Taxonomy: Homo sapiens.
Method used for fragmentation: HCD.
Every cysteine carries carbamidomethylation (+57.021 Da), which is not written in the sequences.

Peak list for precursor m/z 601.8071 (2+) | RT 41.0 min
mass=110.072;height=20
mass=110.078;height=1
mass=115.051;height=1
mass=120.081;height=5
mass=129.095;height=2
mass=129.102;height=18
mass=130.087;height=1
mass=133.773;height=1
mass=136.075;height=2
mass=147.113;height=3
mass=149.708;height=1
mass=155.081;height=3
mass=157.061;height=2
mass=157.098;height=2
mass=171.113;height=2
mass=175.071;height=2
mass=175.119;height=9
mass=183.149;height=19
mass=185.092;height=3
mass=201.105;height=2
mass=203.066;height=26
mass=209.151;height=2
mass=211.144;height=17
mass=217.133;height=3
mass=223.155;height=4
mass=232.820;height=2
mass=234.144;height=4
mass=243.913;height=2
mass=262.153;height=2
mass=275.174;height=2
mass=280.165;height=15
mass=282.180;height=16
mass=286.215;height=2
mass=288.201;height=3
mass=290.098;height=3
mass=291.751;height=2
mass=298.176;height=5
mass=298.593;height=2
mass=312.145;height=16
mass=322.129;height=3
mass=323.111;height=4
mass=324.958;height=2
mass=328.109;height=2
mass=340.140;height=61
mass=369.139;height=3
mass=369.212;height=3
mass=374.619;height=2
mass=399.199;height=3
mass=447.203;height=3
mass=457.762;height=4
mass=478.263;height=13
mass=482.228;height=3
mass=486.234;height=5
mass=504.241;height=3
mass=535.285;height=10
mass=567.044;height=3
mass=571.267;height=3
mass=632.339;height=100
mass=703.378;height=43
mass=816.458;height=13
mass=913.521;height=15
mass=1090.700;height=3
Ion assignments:
ion	m/z
y1	147.11
y2	234.14
y4	478.26
y5	535.29
y6	632.34
y7	703.38
y8	816.46
y9	913.52
b2	203.07
b3	290.10
b6	571.27
y1-H2O	129.10
y1-NH3	130.09
b4-H2O	369.14
b5-H2O	482.23
a2	175.07
int. PG	155.08
int. SP-CO	157.10
int. PL-CO	183.15
int. SP	185.09
int. PL	211.14
int. SPL-H2O	280.17
int. PLA	282.18
int. SPL	298.18
int. SPLA	369.21
int. PGPF	399.20
int. PGPFS	486.23
Imm-F	120.08
Peptide call: SDSPLAPGPFSK, probability 99%
Mods: none
Molecular formula: C54H83N13O18
Calculated monoisotopic mass: 1201.5979 Da
Error: +1.4 ppm
Matched intensity: 67%
Bonds covered: 9 of 11
Source protein: Transcription factor Sp6 (SP6, Q3SY56)
Position in protein: 83-94
Observed mass: 1201.600 Da
Residues the ladder does not order: S1-D2, P9-F10